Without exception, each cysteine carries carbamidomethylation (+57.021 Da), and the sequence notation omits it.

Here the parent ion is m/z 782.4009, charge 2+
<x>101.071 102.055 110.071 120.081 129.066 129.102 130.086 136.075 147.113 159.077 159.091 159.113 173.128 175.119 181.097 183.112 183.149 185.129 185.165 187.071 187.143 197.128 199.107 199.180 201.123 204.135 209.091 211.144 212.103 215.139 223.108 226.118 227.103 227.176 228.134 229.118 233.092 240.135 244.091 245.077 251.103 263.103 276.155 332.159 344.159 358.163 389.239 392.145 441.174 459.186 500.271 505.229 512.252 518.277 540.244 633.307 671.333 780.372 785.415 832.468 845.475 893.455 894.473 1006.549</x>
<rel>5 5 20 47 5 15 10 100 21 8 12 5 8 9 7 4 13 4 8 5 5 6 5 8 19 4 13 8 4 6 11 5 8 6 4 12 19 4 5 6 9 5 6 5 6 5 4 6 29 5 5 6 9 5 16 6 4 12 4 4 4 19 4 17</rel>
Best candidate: (pyro)-QPYSVILFDEIEK
Confidence in the match: 99%
Alternative assignments: nothing close
Elemental formula: C74H110N14O23 | Error: +0.3 ppm | Source protein: Chaperone ATPase (DASC09_013090, A0AAV5QGY0) | Residues: 679-691 | Residues the ladder does not order: Q1-P2, Y3-S4
Assignments: imm Q at 101.071, imm E at 102.055, imm F at 120.081, y(1)-H2O at 129.102, y(1)-NH3 at 130.086, imm Y at 136.075, y(1) at 147.113, a(2) at 181.097, int IL-CO at 199.180, b(2) at 209.091, int YS-CO at 223.108, int IL at 227.176, int YS-H2O at 233.092, int DE at 245.077, int YS at 251.103, int FD at 263.103, y(2) at 276.155, a(3) at 344.159, y(3) at 389.239, int FDE at 392.145, b(4)-H2O at 441.174, b(4) at 459.186, y(4)-H2O at 500.271, int LFDE at 505.229, y(4) at 518.277, b(5)-H2O at 540.244, y(5) at 633.307, b(6) at 671.333, y(6) at 780.372, y(7) at 893.455, y(8) at 1006.549

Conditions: Protein digestion was performed with trypsin. Instrument: Q Exactive, HCD.